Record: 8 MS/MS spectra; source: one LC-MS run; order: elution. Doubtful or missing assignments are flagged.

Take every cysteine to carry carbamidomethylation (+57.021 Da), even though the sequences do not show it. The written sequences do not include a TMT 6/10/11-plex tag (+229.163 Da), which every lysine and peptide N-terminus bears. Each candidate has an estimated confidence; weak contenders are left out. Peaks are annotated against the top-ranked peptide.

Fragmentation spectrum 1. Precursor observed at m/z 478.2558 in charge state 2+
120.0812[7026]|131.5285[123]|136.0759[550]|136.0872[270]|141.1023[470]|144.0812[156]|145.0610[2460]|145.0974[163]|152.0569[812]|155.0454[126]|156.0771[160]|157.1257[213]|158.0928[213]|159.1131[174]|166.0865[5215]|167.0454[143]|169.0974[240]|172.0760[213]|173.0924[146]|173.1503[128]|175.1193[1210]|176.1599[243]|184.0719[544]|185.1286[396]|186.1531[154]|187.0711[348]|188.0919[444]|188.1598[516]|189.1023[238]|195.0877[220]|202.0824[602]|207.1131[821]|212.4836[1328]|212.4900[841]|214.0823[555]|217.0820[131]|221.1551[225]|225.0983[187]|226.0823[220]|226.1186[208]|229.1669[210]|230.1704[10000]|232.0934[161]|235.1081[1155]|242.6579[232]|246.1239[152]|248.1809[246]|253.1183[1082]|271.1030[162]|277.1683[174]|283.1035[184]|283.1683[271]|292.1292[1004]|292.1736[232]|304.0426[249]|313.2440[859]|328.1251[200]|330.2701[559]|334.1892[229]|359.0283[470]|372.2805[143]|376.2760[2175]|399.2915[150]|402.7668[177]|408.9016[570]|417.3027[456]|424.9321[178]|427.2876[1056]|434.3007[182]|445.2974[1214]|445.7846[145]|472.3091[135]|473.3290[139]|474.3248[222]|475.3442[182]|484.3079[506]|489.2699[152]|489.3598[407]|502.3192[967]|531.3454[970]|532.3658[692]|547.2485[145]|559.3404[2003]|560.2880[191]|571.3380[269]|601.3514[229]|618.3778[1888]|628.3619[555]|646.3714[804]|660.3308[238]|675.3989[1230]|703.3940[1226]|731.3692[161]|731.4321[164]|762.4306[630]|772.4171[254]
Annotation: none made
What it could be: not identified

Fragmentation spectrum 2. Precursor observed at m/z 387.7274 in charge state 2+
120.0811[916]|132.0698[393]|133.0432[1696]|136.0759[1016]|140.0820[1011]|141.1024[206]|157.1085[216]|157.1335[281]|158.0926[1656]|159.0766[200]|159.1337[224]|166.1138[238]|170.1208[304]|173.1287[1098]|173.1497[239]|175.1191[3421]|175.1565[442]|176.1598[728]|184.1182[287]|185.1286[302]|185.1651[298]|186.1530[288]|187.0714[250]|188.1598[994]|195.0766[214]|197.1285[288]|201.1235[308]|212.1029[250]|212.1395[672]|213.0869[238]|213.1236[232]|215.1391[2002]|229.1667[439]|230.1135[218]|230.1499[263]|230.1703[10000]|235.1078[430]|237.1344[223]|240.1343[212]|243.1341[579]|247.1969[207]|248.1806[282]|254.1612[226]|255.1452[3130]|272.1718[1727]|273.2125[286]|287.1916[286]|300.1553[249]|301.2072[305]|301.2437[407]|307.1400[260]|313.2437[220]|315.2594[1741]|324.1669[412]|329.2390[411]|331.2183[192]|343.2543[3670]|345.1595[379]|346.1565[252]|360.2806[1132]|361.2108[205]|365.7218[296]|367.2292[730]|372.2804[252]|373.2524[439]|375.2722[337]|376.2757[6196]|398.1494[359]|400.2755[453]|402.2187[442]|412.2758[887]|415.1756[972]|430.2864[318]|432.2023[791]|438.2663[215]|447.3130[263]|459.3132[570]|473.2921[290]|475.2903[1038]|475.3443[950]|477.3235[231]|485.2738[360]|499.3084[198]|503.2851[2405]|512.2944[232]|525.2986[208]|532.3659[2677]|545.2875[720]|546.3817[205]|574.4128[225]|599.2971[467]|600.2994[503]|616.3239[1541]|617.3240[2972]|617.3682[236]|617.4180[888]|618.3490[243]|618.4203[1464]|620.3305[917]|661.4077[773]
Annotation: none made
What it could be: no peptide assigned

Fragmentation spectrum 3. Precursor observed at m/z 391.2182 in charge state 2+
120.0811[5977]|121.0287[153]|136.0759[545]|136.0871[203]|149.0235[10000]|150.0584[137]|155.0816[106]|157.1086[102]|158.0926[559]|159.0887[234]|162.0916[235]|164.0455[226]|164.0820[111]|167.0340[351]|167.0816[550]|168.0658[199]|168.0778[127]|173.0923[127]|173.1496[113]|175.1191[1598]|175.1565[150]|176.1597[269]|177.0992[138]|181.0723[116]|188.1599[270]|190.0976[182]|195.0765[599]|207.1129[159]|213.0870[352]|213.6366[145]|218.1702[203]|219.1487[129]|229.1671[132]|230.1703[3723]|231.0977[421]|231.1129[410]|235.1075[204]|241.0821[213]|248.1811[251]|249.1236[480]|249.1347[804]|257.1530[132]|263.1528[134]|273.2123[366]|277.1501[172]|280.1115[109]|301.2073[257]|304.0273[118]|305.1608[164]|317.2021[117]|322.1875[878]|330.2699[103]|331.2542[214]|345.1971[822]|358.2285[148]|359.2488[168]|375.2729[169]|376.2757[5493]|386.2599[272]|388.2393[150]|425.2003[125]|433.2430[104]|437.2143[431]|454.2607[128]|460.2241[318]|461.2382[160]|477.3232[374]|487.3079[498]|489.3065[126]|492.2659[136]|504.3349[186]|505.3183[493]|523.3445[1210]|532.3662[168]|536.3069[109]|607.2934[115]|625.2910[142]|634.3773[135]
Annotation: none made
What it could be: no reliable match

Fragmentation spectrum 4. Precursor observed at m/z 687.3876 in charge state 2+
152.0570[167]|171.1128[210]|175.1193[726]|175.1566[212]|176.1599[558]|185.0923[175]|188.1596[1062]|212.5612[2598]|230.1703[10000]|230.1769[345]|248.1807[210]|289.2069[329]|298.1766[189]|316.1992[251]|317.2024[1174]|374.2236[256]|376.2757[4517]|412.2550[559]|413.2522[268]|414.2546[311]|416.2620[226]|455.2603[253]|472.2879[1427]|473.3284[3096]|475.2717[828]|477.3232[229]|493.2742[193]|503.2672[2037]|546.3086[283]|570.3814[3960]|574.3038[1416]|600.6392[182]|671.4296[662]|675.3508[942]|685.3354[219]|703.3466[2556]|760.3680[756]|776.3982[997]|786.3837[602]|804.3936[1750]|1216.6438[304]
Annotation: 230.1703 = tag ion | 289.2069 = a1 | 317.2024 = b1 | 374.2236 = b2 | 376.2757 = y1 | 473.3284 = y2 | 475.2717 = a3 | 503.2672 = b3 | 546.3086 = a4 | 570.3814 = y3 | 574.3038 = b4 | 671.4296 = y4 | 675.3508 = a5 | 685.3354 = b5-H2O | 703.3466 = b5 | 776.3982 = a6 | 786.3837 = b6-H2O | 804.3936 = b6
What it could be:
* SGEAETPPK	very high
Bonds covered: 8 of 8

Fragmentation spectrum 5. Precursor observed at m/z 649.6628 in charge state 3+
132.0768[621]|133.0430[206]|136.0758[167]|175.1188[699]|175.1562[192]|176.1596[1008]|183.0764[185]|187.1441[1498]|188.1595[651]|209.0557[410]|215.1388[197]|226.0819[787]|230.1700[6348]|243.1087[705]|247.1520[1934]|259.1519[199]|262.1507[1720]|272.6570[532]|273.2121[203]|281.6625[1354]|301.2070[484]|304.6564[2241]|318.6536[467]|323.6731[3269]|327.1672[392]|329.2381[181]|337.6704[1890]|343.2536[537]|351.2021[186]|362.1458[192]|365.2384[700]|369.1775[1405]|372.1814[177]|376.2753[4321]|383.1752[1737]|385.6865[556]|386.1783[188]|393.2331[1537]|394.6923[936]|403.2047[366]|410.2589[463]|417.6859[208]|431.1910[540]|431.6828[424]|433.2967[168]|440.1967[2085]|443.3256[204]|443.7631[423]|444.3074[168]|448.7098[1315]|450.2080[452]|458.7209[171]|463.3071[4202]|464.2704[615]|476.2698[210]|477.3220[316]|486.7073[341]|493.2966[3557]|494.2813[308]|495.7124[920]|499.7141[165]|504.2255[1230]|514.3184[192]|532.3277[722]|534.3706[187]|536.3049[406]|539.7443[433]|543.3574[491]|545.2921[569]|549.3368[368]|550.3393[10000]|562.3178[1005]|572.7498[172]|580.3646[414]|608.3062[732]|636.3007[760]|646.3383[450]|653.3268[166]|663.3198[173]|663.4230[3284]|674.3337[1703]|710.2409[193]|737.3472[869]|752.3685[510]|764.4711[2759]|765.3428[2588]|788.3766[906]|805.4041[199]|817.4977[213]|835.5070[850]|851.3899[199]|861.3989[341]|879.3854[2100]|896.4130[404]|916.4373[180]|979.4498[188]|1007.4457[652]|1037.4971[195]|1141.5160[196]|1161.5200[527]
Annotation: none made
What it could be: unidentified

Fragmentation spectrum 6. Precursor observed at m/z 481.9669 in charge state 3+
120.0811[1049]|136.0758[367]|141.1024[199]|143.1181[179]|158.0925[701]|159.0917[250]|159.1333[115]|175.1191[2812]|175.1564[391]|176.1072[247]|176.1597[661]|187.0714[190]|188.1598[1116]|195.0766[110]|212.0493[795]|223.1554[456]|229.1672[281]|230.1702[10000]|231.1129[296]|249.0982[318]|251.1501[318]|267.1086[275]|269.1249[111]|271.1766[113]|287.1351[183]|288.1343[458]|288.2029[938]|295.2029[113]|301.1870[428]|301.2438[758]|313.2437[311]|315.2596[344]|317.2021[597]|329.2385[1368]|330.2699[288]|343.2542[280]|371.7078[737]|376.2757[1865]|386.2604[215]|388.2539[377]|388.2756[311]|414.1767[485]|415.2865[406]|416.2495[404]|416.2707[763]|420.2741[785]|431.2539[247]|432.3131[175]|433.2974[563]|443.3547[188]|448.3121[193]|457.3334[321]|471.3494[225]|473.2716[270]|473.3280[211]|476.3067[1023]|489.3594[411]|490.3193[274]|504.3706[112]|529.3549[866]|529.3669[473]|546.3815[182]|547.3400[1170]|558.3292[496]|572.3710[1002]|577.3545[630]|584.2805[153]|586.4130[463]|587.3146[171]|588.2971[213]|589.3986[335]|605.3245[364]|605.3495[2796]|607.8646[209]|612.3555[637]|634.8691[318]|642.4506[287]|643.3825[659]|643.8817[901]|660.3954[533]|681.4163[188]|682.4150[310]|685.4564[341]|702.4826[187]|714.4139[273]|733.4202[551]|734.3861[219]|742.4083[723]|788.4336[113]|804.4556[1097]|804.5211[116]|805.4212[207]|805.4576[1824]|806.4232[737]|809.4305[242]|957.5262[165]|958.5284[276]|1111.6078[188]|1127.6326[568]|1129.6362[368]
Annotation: 120.0811 = Imm-F | 158.0925 = y1-NH3 | 175.1191 = y1 | 230.1702 = tag ion | 295.2029 = y3++ | 301.2438 = a1 | 329.2385 = b1 | 371.7078 = b4++ | 414.1767 = int FEH | 420.2741 = y5++ | 448.3121 = a2 | 476.3067 = b2 | 558.3292 = y7++ | 572.3710 = y3-NH3 | 577.3545 = a3 | 589.3986 = y3 | 605.3495 = b3 | 685.4564 = y4-NH3 | 702.4826 = y4 | 714.4139 = a4 | 742.4083 = b4
What it could be:
* VFEHIGKR	very high
Bonds covered: 6 of 7

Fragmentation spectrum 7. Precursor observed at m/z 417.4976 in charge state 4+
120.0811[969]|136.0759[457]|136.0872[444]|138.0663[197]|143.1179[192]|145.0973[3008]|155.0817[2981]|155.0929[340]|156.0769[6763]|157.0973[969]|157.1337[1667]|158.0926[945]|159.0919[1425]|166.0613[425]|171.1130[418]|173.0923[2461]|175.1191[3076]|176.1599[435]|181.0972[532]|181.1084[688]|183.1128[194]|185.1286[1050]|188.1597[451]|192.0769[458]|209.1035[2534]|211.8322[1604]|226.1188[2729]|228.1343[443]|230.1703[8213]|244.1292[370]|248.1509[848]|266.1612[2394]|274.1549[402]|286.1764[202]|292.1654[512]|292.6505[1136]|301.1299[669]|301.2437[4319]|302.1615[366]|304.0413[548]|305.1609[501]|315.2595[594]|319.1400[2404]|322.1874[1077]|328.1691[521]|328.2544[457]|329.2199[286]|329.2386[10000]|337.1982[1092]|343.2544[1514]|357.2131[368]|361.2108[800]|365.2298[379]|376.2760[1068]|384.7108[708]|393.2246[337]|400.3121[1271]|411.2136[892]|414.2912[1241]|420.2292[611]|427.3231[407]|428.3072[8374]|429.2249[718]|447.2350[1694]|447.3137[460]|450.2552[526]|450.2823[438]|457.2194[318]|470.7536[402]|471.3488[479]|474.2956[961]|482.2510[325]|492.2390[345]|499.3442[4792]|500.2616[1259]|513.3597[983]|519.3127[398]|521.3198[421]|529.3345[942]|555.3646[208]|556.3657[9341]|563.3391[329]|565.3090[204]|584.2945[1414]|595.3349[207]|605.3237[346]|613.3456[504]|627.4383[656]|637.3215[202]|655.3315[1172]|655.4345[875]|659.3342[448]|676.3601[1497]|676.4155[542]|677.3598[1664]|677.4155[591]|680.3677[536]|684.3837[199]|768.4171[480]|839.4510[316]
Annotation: none made
What it could be: unidentified

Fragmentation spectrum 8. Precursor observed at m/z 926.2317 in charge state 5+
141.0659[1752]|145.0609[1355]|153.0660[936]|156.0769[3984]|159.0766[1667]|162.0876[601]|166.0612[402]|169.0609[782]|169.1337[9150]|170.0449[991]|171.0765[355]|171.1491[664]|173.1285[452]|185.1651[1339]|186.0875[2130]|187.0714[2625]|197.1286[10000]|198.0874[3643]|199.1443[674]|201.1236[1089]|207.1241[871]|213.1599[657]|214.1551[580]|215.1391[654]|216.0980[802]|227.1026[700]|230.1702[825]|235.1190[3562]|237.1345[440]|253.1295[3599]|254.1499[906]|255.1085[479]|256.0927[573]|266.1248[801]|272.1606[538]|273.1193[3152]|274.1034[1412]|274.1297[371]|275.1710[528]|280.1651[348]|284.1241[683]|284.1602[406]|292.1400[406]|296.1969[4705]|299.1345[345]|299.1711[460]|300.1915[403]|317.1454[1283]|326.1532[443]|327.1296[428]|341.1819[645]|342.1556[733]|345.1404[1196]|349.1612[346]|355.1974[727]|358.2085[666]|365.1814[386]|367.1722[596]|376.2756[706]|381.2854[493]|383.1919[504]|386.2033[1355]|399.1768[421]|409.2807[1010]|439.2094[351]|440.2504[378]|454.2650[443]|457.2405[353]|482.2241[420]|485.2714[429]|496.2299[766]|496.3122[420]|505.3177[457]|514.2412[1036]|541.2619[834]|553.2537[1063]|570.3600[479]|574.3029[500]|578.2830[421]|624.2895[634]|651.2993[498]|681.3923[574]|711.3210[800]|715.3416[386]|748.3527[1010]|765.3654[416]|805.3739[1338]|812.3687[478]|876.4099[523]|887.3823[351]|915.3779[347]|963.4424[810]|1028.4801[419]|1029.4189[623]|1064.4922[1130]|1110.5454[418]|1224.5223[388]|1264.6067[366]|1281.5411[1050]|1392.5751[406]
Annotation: none made
What it could be: unknown

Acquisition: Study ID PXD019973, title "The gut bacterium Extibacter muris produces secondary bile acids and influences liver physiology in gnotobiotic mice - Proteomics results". The sample comes from Mus musculus. Experimental condition: material: liver. Cleavage enzyme: trypsin. Measurements were performed with Q Exactive HF as the instrument.